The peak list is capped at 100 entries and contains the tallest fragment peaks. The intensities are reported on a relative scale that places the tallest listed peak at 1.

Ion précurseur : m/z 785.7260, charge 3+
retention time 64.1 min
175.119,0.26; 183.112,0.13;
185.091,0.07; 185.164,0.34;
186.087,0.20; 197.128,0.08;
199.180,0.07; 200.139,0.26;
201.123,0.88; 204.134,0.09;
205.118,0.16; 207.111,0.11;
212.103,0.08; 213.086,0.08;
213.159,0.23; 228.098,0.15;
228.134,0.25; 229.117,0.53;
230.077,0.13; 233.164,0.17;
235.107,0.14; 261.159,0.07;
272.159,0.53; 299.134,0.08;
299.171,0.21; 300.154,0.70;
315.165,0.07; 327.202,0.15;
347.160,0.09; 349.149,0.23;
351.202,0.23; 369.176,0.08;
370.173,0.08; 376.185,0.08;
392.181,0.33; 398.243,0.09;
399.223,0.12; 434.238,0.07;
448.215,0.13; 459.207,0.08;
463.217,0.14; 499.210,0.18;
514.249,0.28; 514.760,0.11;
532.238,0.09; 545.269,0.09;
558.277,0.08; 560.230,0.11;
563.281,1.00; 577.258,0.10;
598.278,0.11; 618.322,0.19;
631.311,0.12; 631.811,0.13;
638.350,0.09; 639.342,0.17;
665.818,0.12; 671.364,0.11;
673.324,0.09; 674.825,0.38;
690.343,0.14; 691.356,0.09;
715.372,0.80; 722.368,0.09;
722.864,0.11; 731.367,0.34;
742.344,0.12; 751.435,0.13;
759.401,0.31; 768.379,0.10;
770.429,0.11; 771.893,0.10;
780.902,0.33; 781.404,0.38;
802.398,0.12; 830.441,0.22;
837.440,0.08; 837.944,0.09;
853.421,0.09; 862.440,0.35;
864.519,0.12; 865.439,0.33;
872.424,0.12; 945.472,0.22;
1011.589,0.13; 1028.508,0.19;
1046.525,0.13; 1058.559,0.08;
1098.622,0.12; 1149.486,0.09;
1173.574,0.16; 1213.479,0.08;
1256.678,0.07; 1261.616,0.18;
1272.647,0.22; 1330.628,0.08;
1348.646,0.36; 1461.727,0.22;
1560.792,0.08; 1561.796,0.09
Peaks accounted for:
y1 +R: 175.119
y14^2: 771.893
y19^2: 1028.508
b2 +(cam)-IE: 300.154
b3 +V: 399.223
b4 +D: 514.249
a2: 272.159
Call: (cam)-IEVDLDAPVPDFGKMVDPNAR
Match probability: 30%
Observed mass: 2354.156 Da

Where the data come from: Origin (species): Phaeodactylum tricornutum. Sample conditions: material: cells. The digestion used trypsin. The instrument used was Q Exactive Plus.